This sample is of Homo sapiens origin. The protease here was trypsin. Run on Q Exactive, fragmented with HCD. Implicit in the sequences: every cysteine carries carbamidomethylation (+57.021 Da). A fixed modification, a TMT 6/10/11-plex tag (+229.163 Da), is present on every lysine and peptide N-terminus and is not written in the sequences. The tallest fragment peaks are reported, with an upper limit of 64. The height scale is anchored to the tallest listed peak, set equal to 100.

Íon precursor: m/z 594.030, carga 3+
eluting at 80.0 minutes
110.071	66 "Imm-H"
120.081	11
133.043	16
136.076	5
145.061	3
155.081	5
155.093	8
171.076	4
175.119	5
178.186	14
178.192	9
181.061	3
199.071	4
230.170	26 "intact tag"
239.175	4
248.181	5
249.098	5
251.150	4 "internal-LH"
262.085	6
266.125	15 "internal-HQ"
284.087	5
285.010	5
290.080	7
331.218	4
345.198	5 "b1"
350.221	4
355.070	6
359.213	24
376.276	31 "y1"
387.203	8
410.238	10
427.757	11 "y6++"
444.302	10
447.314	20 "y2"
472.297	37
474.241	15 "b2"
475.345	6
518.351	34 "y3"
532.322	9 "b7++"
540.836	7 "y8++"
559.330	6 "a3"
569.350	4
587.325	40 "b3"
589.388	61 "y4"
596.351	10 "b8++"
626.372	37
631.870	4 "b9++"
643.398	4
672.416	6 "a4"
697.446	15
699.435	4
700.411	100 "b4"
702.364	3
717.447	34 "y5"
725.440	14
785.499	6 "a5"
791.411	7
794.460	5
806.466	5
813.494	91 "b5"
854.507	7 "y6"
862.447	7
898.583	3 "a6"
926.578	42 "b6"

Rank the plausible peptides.
1) DEILLLHQAAAK	confident, 99%

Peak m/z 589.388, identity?
The peak at m/z 589.388 is assigned to y4, which represents the last 4 residues (AAAK), charge 1+.

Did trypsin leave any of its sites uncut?
Zero.